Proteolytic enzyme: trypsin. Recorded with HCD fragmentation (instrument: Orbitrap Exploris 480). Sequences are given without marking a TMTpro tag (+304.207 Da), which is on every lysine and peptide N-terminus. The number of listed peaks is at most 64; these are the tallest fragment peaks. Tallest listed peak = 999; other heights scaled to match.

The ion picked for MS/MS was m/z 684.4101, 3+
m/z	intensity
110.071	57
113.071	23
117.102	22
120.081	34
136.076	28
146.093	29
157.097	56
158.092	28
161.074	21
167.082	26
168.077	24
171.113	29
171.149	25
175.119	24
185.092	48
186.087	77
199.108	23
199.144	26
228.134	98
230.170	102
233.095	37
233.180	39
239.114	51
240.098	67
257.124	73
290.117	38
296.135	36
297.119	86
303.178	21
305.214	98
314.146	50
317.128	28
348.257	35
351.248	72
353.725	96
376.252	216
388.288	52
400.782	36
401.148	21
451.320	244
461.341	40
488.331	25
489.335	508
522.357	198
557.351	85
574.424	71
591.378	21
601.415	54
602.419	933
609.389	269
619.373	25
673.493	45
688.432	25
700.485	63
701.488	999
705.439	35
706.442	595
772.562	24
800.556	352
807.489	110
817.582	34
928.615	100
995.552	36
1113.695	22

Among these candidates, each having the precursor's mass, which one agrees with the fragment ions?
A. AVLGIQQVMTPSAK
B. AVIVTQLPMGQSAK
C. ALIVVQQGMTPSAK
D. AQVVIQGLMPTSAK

ALIVVQQGMTPSAK, option C.

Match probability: 99%
Assignments: 451.32 y1 +K, 522.36 y2 +A, 609.39 y3 +S, 706.44 y4 +P, 353.73 y4^2, 807.49 y5 +T, 995.55 y7 +GM, 376.25 b1 +A, 489.34 b2 +L, 602.42 b3 +I, 701.49 b4 +V, 800.56 b5 +V, 928.62 b6 +Q, 1113.70 b8 +QG, 591.38 y3-18, 688.43 y4-18, 348.26 a1, 461.34 a2, 574.42 a3, 673.49 a4, 772.56 a5, 157.10 int(PS-28), 158.09 int(QG-28), 167.08 int(PS-18), 171.11 int(TP-28), 171.15 int(VV-28), 185.09 int(PS), 186.09 int(QG), 199.11 int(TP), 199.14 int(VV), 228.13 int(VQ), 233.10 int(MT), 257.12 int(QQ), 290.12 int(GMT), 314.15 int(QQG), 317.13 int(QGM), 305.21 whole tag